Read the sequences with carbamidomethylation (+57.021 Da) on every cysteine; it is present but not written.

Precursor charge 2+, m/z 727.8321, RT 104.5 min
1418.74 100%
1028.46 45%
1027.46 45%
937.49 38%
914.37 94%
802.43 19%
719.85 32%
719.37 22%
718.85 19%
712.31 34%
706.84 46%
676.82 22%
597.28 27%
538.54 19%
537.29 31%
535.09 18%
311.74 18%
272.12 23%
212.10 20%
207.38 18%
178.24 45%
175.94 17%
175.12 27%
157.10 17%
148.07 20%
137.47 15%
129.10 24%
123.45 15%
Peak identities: y7 914.37, y8 13C 1028.46, y8 1027.46, y5 712.31, y4 597.28, y1 175.12, a2 129.10, int VGD 272.12, b2 157.10
ID: GVGDVISDDVCYR 0.99
Elemental formula: C60H95N17O23S
Monoisotopic mass: 1453.6507 Da
Precursor error: -0.8 ppm
Explained intensity: 39%
Backbone bonds with an ion: 6 of 12
Source protein: NEDD8-activating enzyme E1 regulatory subunit (ula-1, Q18217)
Organism: Caenorhabditis elegans
Residues the ladder does not order: G1-V2, G3-V5, S7-D8, V10-Y12

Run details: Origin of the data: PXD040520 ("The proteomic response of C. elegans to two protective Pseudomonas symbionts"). The sample is from Caenorhabditis elegans. About 1,500 worms per replicate were lysed with SDS/guanidinium buffer, sonicated with glass beads, reduced, alkylated and digested by SP3. Label-free DDA HCD nanoLC-MS/MS used a 2 h gradient on a 50 cm C18 column with an Orbitrap Fusion Lumos. Sample conditions: material: whole body; genotype: wild type; treatment: Pseudomonas lurida MYb11; time: 12 h post L4 (young adult); medium: peptone-free medium plates. Proteins were digested with trypsin. Instrument = Orbitrap Fusion Lumos; fragmentation = HCD.